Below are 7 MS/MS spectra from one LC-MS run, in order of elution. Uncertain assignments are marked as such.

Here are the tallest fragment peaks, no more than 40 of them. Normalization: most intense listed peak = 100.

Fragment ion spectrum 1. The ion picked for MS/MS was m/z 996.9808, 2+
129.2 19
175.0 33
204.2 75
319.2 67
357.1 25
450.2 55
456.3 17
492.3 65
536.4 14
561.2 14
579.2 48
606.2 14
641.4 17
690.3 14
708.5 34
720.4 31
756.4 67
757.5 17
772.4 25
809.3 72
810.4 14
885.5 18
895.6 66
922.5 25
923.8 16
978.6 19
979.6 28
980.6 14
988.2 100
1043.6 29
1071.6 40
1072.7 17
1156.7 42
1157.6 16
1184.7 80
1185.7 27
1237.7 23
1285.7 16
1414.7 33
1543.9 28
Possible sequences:
* RAEVGKDESVITEEMN(deam)GK [confident, 99%]
Monoisotopic mass: 1991.9470 Da | Mass error: +0.0 ppm
Peak identities: 204.2 (y2 +GK), 319.2 (y3 +N(deam)), 450.2 (y4 +M), 579.2 (y5 +E), 708.5 (y6 +E), 809.3 (y7 +T), 922.5 (y8 +I), 1237.7 (y11 +ESV), 357.1 (b3 +RAE), 456.3 (b4 +V), 641.4 (b6 +GK), 756.4 (b7 +D), 885.5 (b8 +E), 1071.6 (b10 +SV), 536.4 (b10++), 1184.7 (b11 +I), 1285.7 (b12 +T), 1414.7 (b13 +E), 1543.9 (b14 +E), 772.4 (b14++), 895.6 (b16++ +MN(deam)), 561.2 (y5-H2O), 690.3 (y6-H2O), 1043.6 (a10), 129.2 (a1 or y1-H2O), 988.2 (p-H2O++), 757.5 (b7 13C), 810.4 (y7 13C), 1072.7 (b10 13C), 1185.7 (b11 13C)

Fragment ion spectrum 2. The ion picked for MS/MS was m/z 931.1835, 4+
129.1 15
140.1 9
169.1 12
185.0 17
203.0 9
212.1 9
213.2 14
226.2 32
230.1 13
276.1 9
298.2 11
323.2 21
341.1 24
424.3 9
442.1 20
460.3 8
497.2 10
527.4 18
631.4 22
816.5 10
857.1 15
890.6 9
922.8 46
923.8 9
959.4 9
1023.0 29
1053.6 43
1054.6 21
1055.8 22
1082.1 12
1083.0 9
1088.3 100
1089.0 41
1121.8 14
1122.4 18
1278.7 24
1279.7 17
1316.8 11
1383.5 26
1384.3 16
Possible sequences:
* ETQTPVTAQPKEDEEEEDDVATPKPPVEPEEEK at M+1 [probable, 90%]
Monoisotopic mass: 3719.7061 Da
Peak identities: 276.1 (y2 +EK), 631.4 (y5 +PEE), 1278.7 (y11), 890.6 (y16++), 1055.8 (y28+++), 1088.3 (y29+++ +P), 1121.8 (y30+++ +T), 460.3 (b4), 129.1 (y1-H2O), 213.2 (b2-H2O), 341.1 (b3-H2O), 442.1 (b4-H2O), 203.0 (a2 or y3++), 527.4 (y9++ or b10++), 922.8 (y24+++ or b25+++), 1053.6 (y9 or b10), 1383.5 (y24++ or b25++), 1279.7 (y11 13C)

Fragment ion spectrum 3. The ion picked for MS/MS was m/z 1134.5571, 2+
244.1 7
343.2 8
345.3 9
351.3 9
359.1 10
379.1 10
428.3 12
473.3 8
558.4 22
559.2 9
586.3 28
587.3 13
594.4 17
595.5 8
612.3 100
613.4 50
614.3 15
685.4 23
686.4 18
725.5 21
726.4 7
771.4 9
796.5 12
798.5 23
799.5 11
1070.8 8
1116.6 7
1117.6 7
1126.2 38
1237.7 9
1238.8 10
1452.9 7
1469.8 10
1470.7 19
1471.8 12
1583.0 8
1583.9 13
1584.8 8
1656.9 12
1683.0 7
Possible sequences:
* KDDGGIVICEAQNQALPSGHSK at M+1 [probable, 85%]
* KDDGGIVICEAQN(deam)QALPSGHSK [unlikely, 5%]
Monoisotopic mass: 2266.1012 Da
Peak identities for the leading candidate: 428.3 (y4), 612.3 (y6 +PS), 725.5 (y7 +L), 796.5 (y8 +A), 1237.7 (y12), 1469.8 (y14 +CE), 1583.0 (y15 +I), 244.1 (b2 +KD), 359.1 (b3 +D), 473.3 (b5 +GG), 586.3 (b6 +I), 685.4 (b7 +V), 798.5 (b8 +I), 1471.8 (b14), 594.4 (y6-H2O), 1452.9 (y14-NH3), 558.4 (a6), 587.3 (b6 13C), 595.5 (y6-H2O 13C), 613.4 (y6 13C), 726.4 (y7 13C), 799.5 (b8 13C)

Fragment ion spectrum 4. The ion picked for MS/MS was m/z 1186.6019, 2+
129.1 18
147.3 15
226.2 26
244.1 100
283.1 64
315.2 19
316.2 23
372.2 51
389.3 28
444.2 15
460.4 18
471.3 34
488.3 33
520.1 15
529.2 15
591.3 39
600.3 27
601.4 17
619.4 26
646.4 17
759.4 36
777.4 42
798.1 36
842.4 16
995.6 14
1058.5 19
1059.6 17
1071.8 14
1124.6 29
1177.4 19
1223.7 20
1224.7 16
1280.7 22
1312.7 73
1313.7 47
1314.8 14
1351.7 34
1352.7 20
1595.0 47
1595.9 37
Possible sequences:
* MPSFGVSAPGKPSQEASLEVGAPK at M+1 [confident, 99%]
Monoisotopic mass: 2370.1889 Da
Peak identities: 147.3 (y1 +K), 244.1 (y2 +P), 315.2 (y3 +A), 372.2 (y4 +G), 471.3 (y5 +V), 600.3 (y6 +E), 1312.7 (y13), 1595.0 (y16 +PGK), 798.1 (y16++), 316.2 (b3 +MPS), 520.1 (b5 +FG), 619.4 (b6 +V), 777.4 (b8 +SA), 1059.6 (b11 +PGK), 129.1 (y1-H2O), 226.2 (y2-H2O), 759.4 (b8-H2O), 591.3 (a6), 1177.4 (p-H2O++), 1313.7 (y13 13C), 1595.9 (y16 13C)

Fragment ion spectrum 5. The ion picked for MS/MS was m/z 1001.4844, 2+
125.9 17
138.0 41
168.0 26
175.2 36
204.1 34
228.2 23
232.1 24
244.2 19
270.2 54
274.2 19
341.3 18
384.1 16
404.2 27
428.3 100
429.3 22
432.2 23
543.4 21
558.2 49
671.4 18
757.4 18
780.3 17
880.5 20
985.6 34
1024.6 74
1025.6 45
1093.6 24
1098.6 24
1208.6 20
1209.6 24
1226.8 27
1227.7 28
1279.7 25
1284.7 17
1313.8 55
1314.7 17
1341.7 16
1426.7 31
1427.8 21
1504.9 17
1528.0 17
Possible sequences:
* (carb)-ACADATLSQITNNIDPVGR [likely, 65%]
Peak identities: 175.2 (y1 +R), 232.1 (y2 +G), 428.3 (y4 +PV), 543.4 (y5 +D), 985.6 (y9), 1098.6 (y10 +I), 1226.8 (y11 +Q), 1313.8 (y12 +S), 1426.7 (y13 +L), 1528.0 (y14 +T), 404.2 (b4), 1208.6 (y11-H2O), 1209.6 (y11-NH3), 558.2 (b6-H2O), 671.4 (b7-H2O), 429.3 (y4 13C), 1314.7 (y12 13C), 1427.8 (y13 13C)

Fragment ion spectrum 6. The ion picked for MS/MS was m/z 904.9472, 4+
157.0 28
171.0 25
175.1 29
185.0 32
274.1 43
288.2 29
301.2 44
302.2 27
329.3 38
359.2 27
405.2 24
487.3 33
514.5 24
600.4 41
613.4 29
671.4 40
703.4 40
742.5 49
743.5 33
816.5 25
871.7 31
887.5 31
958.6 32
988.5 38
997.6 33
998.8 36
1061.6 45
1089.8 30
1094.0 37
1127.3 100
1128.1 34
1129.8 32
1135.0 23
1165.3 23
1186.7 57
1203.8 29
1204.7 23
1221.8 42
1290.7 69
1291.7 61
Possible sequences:
* LADDVDLEQVANETHGHVGADLAALCSEAALQAIR at M+1 [probable, 85%]
Monoisotopic mass: 3614.7635 Da
Peak identities: 175.1 (y1 +R), 288.2 (y2 +I), 359.2 (y3 +A), 487.3 (y4 +Q), 600.4 (y5 +L), 671.4 (y6 +A), 742.5 (y7 +A), 871.7 (y8 +E), 958.6 (y9 +S), 1061.6 (y10 +C), 816.5 (y24+++), 185.0 (b2 +LA), 514.5 (b5 +DDV), 1094.0 (b21++), 1221.8 (b24++ +LAA), 157.0 (y1-H2O or a2)

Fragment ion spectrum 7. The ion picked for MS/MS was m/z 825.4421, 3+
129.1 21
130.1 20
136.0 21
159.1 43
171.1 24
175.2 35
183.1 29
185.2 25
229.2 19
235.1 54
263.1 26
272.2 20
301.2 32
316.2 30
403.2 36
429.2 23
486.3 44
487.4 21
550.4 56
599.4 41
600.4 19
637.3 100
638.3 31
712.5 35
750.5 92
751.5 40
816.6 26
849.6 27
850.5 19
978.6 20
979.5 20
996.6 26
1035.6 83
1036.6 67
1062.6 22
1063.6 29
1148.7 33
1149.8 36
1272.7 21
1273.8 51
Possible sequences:
* AVWEILGNLSEILGEVLSFGGNR at M+1 [confident, 99%]
Monoisotopic mass: 2472.3013 Da
Peak identities: 175.2 (y1 +R), 403.2 (y4 +GGN), 550.4 (y5 +F), 637.3 (y6 +S), 750.5 (y7 +L), 849.6 (y8 +V), 978.6 (y9 +E), 1035.6 (y10 +G), 1148.7 (y11 +L), 171.1 (b2 +AV), 486.3 (b4 +WE), 599.4 (b5 +I), 712.5 (b6 +L), 996.6 (b9 +GNL), 272.2 (y2-NH3), 979.5 (b9-NH3), 159.1 (immonium W), 600.4 (b5 13C), 638.3 (y6 13C), 751.5 (y7 13C), 850.5 (y8 13C), 1036.6 (y10 13C)

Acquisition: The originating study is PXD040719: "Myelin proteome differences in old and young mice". Species of origin: Mus musculus. Conditions of this sample: strain: C57BL/6J; material: sciatic nerve myelin fraction (pooled nerves); extract: myelin isolated by sucrose gradient ultracentrifugation. The protein sample was treated with trypsin for digestion. How were the spectra acquired? On Orbitrap Fusion Lumos, using HCD. Fragment tolerance: 0.5 m/z.